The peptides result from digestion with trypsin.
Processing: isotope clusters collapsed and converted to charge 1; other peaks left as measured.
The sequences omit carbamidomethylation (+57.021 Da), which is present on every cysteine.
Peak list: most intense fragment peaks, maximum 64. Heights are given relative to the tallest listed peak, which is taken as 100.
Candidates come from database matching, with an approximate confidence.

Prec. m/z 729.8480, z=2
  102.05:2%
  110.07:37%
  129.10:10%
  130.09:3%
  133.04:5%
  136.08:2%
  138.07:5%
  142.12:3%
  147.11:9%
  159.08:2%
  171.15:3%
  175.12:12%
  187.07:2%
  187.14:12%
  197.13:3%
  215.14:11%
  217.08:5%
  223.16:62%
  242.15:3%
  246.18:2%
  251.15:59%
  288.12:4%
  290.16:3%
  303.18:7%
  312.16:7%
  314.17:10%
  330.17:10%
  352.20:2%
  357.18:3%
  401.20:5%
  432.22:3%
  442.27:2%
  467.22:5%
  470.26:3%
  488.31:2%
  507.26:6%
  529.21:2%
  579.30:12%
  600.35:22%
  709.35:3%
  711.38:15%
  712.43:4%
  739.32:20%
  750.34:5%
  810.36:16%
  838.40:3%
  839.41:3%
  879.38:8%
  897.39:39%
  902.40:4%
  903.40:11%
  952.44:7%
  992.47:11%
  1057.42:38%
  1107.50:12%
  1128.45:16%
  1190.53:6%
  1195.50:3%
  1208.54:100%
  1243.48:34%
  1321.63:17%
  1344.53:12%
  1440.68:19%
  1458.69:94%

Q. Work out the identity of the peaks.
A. 102.05 is immonium E, 110.07 is immonium H, 129.10 is y1-H2O, 130.09 is y1-NH3, 133.04 is immonium C(cam), 147.11 is y1, 187.14 is IT-CO internal, 197.13 is IT-H2O internal, 215.14 is IT internal, 217.08 is TD internal, 223.16 is a2, 246.18 is y2, 251.15 is b2, 312.16 is ITD-H2O internal, 330.17 is ITD internal, 352.20 is b3, 357.18 is LEN internal, 467.22 is b4, 507.26 is y4, 709.35 is b6, 750.34 is y6, 879.38 is y7, 952.44 is b8, 992.47 is y8, 1107.50 is y9, 1190.53 is y10-H2O, 1195.50 is b10-H2O, 1208.54 is y10, 1321.63 is y11, 1458.69 is prec

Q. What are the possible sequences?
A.
  HITDLENECTVK (confident, 99%)

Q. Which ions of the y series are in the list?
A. y1, y2, y4, y6, y7, y8, y9, y10 and y11.

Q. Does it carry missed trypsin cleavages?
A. None present.

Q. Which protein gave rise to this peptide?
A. Nuclear-pore anchor (LOC104243124, A0A1U7XX72, Nicotiana sylvestris), residues 1005 to 1016; the same sequence is also encoded elsewhere (other genes: 3).